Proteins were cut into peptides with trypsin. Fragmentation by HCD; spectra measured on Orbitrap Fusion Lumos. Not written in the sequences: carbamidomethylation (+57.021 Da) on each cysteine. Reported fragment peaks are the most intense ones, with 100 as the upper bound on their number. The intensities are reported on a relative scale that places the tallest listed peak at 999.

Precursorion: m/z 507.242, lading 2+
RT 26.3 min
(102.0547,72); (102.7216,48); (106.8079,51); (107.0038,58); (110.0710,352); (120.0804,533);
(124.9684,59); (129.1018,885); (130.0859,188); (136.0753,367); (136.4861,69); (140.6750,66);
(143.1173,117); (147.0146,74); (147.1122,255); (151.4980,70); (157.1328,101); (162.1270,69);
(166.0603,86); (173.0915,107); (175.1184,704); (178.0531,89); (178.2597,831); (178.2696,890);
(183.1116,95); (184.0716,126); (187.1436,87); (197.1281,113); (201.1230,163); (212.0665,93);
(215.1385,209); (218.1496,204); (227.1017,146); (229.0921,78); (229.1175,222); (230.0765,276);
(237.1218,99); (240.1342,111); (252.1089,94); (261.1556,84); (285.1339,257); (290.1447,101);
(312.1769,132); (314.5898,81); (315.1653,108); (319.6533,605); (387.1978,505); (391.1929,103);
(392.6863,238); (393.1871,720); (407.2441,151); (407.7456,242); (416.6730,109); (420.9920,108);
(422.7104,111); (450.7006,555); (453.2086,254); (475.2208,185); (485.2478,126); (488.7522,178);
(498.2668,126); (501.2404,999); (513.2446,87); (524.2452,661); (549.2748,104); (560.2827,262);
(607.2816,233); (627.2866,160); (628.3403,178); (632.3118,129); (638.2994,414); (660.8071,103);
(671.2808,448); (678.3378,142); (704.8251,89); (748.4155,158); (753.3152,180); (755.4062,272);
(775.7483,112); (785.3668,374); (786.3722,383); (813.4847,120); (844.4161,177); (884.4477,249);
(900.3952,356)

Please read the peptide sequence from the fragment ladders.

With m/z 507.242 and charge 2+, the precursor has a neutral mass of 1012.469 Da.

The y-ion series, read from the C-terminus, with a start of 19.018 (water plus a proton):
y1 175.1184: +156.1006 = R
y2 290.1447: +115.0263 = D
y3 387.1978: +97.0531 = P
y4 501.2404: +114.0426 = N
y5 638.2994: +137.0590 = H
y6 785.3668: +147.0674 = F
y7 900.3952: +115.0284 = D
Delta mass, final y ion to intact peptide (MH+): 113.08 = L/I

b ions: N-terminus first, starting mass one proton (1.007):
b2 229.1175: +228.1102 = possibly D + L/I, or E + V, or M + P
b4 513.2446: +284.1271 = possibly F + H
b5 627.2866: +114.0420 = N
Step from the final b ion to the whole peptide (MH+ - H2O): 368.18 = a gap (residues unknown)

Peptide match IDFHNPDR; calc. mass 1012.473 Da. The masses do not tell L from I, so that choice is not read from the ladders.

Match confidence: 0.99
Peak identities: 110.0710 immonium H, 120.0804 immonium F, 175.1184 y1, 201.1230 a2, 229.1175 b2, 290.1447 y2, 319.6533 y5^2, 387.1978 y3, 393.1871 y6^2, 450.7006 y7^2, 485.2478 a4, 501.2404 y4, 513.2446 b4, 627.2866 b5, 638.2994 y5, 785.3668 y6, 786.3722 y6 isotope, 900.3952 y7